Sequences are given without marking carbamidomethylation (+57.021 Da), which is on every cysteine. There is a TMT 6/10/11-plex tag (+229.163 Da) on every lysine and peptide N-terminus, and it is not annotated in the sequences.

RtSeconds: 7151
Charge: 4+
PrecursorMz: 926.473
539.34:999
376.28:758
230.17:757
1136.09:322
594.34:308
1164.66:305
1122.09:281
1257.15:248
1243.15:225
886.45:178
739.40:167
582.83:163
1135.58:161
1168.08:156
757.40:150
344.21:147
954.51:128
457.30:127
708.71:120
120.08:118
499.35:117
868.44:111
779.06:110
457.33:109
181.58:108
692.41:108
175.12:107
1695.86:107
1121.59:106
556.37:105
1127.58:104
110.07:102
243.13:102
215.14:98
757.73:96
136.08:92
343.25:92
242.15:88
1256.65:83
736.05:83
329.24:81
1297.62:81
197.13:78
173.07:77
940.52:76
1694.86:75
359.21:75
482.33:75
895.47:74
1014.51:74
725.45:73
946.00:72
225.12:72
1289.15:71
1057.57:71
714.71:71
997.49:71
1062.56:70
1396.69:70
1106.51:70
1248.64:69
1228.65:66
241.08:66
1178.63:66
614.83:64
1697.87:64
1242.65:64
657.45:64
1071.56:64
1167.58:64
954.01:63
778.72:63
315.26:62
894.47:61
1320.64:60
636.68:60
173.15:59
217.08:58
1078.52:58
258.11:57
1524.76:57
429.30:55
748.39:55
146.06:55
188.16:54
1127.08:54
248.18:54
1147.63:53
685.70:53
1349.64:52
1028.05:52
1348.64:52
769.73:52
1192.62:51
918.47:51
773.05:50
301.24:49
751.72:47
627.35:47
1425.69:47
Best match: LRPEM[Oxidation]LQDLRENTEFSELELQEW[Dioxidation]YK
Assignment confidence: fairly high, 90%
Mods: oxidation on M5 and dioxidation on W23 | Molecular formula: C158[13C]8H258N38[15N]2O53S | Matched intensity: 41% | Cleavages seen: 11 of 24 | Source protein: Neuron-specific calcium-binding protein hippocalcin (Hpca, P84075) | Species: Mus musculus | Measured neutral mass: 3701.863 Da | Residues the ladder does not order: P3-E4, M5-D8, L9-E17, E19-L20
Ion assignments: Imm-F = 120.08, Imm-Y = 136.08, whole tag = 230.17, a1 = 315.26, b1 = 343.25, y1 = 376.28, b2-NH3 = 482.33, b2 = 499.35, y2 = 539.34, b8++ = 614.83, b4 = 725.45, y3-H2O = 739.40, y3 = 757.40, b17+++ = 778.72, b17+++ M+1 = 779.06, y4-H2O = 868.44, y4 = 886.45, y5-NH3 = 997.49, y5 = 1014.51, b8-CH4SO = 1164.66, b17++ = 1167.58, b17++ M+1 = 1168.08, b8 = 1228.65, y7 = 1256.65

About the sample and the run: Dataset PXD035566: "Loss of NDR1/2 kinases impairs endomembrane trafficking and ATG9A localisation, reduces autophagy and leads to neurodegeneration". The biological material was derived from Mus musculus. The study asks how loss of the kinases NDR1 and NDR2 in neurons affects brain proteostasis, endocytosis and autophagy. Hippocampi from five neuron-specific Ndr1/2 double knockout mice and five control littermates at postnatal day 20 were TMT 10-plex labelled and analysed for total proteome and phosphoproteome. Only two runs are deposited: one high-pH fraction of the total proteome acquired with two fragmentation methods. Sample details: strain: C57BL/6J background; material: hippocampus; time: postnatal day 20; extract: total proteome (phospho-enrichment flow-through), high-pH reversed-phase fraction; tmt mix: 5 control and 5 Ndr1/2 double knockout hippocampi; fraction: high-pH fraction 4. Digestion was done with trypsin. Instrument: Orbitrap Eclipse (fragmentation by HCD).